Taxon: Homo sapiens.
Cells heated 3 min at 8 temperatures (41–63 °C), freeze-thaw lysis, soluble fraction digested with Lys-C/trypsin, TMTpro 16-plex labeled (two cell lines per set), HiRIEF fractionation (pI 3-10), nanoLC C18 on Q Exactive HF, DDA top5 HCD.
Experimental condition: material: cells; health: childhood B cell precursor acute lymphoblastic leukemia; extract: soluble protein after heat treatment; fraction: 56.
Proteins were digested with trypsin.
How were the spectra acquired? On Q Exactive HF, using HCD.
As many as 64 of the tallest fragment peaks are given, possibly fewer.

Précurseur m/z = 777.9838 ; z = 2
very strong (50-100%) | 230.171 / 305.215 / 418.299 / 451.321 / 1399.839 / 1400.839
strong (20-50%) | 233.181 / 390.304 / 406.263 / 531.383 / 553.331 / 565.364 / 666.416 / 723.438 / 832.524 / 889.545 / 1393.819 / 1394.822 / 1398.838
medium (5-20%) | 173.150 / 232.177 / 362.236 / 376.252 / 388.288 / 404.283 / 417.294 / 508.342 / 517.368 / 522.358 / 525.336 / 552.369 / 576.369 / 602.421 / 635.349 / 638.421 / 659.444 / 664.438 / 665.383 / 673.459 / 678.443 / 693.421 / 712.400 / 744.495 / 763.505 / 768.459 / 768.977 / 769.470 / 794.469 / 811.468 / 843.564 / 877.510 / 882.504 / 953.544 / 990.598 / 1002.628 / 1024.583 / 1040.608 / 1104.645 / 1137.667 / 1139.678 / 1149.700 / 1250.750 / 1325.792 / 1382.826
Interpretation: (+304.21)-LLAAAVC(+57.02)TK(+304.21)
Confidence in the match: firm, 99%
Runners-up: none found
Molecular formula: C57[13C]14H125N13[15N]4O18S | Error: +4.5 ppm | Matched intensity: 33% | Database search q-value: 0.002 | From protein: Coatomer subunit delta (ARCN1, P48444) | Location: 3-11 | Taxon: Homo sapiens | Precursor neutral mass: 1553.953 Da
Explained peaks: [(305.22, "cleaved tag"), (390.30, "a1+"), (418.30, "b1+"), (451.32, "y1+"), (531.38, "b2+"), (552.37, "y2+"), (602.42, "b3+"), (673.46, "b4+"), (712.40, "y3+"), (744.50, "b5+"), (768.98, "precursor-H2O++"), (769.47, "precursor-NH3++"), (811.47, "y4+"), (843.56, "b6+"), (882.50, "y5+"), (953.54, "y6+"), (1024.58, "y7+"), (1104.65, "b8+"), (1137.67, "y8+")]